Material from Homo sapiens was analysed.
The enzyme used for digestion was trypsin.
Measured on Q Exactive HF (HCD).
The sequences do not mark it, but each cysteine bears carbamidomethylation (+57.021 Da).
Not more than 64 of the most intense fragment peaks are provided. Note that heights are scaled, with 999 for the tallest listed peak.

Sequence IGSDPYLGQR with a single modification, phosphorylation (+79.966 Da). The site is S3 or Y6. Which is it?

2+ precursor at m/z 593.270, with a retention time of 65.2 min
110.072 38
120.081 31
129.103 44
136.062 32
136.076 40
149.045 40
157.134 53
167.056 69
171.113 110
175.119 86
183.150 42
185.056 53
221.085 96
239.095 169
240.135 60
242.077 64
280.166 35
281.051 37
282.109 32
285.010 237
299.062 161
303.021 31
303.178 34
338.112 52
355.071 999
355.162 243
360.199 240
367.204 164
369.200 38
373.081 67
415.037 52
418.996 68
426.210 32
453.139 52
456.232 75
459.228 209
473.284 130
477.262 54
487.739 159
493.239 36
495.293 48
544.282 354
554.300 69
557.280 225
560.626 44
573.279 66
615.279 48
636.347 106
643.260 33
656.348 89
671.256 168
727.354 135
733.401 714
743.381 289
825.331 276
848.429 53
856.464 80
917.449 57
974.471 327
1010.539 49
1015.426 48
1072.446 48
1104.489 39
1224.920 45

Position of the modification: S3. Written out: IGS[Phospho]DPYLGQR. Placement on S3 fits y6(2+) at 367.204, y5 at 636.347 and y6 at 733.401; placement on Y6 does not.

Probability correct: 99%
Fragment assignments: 733.40 = y6, 544.28 = p-98(2+), 974.47 = y9-98, 355.16 = b4-98, 360.20 = y3, 459.23 = y8-98(2+), 367.20 = y6(2+), 487.74 = y9-98(2+), 473.28 = y4, 171.11 = b2, 636.35 = y5, 175.12 = y1, 240.14 = b3-98, 917.45 = y8-98, 848.43 = y7, 338.11 = b3, 453.14 = b4, 615.28 = b6-98, 1072.45 = y9, 1015.43 = y8, 136.08 = imm Y, 303.18 = y2